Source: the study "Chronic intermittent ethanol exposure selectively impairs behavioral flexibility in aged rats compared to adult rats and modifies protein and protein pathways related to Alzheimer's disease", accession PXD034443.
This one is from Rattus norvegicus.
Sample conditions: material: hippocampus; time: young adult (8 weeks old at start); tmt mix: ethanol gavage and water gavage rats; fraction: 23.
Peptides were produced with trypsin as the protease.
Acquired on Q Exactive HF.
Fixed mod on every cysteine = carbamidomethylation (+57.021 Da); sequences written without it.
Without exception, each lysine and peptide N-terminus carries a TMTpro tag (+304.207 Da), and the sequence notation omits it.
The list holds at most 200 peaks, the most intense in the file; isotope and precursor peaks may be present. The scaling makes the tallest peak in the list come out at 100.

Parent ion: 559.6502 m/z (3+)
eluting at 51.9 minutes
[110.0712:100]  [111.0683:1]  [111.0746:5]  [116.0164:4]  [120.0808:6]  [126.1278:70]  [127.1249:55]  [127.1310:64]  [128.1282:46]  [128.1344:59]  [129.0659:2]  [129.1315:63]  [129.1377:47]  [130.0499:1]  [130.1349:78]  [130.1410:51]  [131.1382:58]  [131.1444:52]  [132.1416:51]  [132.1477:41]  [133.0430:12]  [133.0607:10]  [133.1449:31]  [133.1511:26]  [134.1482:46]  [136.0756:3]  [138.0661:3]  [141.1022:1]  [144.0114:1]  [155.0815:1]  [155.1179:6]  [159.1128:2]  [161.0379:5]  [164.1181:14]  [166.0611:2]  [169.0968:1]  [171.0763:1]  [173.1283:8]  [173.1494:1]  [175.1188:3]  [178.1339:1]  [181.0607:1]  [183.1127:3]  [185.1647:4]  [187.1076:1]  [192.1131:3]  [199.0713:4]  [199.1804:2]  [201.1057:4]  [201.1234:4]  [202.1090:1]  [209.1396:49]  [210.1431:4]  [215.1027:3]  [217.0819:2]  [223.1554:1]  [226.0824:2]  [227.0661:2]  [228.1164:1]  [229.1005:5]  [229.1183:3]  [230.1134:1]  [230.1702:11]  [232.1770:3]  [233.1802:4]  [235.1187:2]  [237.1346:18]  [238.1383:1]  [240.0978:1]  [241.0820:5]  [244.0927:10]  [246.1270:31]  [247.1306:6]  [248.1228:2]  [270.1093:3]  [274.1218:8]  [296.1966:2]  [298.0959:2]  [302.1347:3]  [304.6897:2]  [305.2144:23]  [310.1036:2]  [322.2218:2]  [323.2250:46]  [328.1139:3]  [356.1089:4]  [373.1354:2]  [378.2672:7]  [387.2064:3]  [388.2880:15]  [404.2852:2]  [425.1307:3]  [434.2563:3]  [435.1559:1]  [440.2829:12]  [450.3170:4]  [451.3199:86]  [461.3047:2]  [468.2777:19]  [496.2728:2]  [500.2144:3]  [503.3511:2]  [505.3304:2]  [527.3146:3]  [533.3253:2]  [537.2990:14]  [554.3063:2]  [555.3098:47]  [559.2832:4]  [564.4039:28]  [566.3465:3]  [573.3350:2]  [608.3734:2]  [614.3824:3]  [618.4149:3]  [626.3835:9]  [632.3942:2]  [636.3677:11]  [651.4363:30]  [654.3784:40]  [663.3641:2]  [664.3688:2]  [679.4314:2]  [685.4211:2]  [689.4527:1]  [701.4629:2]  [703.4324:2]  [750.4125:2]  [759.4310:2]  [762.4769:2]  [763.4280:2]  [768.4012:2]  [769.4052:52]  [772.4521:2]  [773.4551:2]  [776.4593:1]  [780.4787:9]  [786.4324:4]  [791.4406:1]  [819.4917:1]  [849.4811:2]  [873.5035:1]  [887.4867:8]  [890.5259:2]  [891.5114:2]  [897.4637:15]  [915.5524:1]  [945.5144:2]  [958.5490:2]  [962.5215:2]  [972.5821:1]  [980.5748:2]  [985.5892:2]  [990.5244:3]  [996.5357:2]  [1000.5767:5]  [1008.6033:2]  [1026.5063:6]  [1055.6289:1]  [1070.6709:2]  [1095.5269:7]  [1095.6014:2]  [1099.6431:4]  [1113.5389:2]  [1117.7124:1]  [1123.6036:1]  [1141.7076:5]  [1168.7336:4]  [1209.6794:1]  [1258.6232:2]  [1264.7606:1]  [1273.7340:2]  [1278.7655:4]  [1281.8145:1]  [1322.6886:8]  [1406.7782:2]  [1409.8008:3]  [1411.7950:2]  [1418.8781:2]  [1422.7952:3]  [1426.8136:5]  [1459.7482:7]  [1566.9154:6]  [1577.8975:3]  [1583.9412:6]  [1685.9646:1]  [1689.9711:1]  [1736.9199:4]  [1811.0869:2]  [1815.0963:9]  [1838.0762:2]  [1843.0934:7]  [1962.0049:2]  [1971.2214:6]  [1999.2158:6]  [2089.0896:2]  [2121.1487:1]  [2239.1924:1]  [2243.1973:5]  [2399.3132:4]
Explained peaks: y1 at 451.3199, y2 at 564.4039, y3 at 651.4363, y4 at 780.4787, b1 at 468.2777, b2 at 555.3098, b3 at 654.3784, b4 at 769.4052, b5 at 897.4637, b6 at 1026.5063, b7 at 1113.5389, y5-H2O at 890.5259, y5-NH3 at 891.5114, b2-H2O at 537.2990, b3-H2O at 636.3677, b7-H2O at 1095.5269, a1 at 440.2829, a2 at 527.3146, a3 at 626.3835, int SVD at 302.1347, int DQE at 373.1354, Imm-Y at 136.0756, cleaved tag at 305.2144, reporter at 126.1278, reporter at 127.1249, reporter at 127.1310, reporter at 128.1282, reporter at 128.1344, reporter at 129.1315, reporter at 129.1377, reporter at 130.1349, reporter at 130.1410, reporter at 131.1382, reporter at 131.1444, reporter at 132.1416, reporter at 132.1477, reporter at 133.1449, reporter at 133.1511, reporter at 134.1482
Likeliest peptide: YSVDQESLK
Conf.: 0.99
Calculated monoisotopic mass: 1675.9278 Da
Error: +0.6 ppm
Share of listed intensity explained: 63%
Cleavages seen: 8 of 8
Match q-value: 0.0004
Protein match: Neurolysin, mitochondrial (Nln, P42676)
Organism: Rattus norvegicus
Residues the ladder does not order: none